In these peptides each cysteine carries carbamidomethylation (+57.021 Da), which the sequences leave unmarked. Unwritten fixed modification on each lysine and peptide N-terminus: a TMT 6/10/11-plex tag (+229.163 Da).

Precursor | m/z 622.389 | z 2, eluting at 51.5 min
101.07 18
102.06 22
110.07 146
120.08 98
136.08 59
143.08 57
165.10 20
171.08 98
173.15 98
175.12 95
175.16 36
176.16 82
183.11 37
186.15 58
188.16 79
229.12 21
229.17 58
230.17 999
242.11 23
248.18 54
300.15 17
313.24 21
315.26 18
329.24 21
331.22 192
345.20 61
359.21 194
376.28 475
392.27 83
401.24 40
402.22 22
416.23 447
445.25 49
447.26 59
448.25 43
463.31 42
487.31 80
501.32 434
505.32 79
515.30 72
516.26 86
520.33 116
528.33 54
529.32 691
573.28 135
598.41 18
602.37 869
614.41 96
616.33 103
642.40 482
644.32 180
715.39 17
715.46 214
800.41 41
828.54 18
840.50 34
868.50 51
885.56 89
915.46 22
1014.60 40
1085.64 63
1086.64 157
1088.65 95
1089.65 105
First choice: EGILPEK - 0.99
Modifications: only the fixed ones; Chemical formula: C51[13C]8H100N10[15N]2O16; Bond coverage: 6 of 6; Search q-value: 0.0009; Order taken from the database: none
Peak assignments: 376.28 (y1), 505.32 (y2), 602.37 (y3), 715.46 (y4), 828.54 (y5), 885.56 (y6), 359.21 (b1), 416.23 (b2), 529.32 (b3), 642.40 (b4), 868.50 (b6), 487.31 (y2-H2O), 331.22 (a1), 501.32 (a3), 614.41 (a4), 840.50 (a6), 102.06 (imm. E), 230.17 (intact tag)

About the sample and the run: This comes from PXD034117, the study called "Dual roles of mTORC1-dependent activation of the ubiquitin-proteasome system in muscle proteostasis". Derived from Mus musculus. Experimental condition: material: skeletal muscle. The protein sample was treated with trypsin for digestion. Spectra from Q Exactive HF.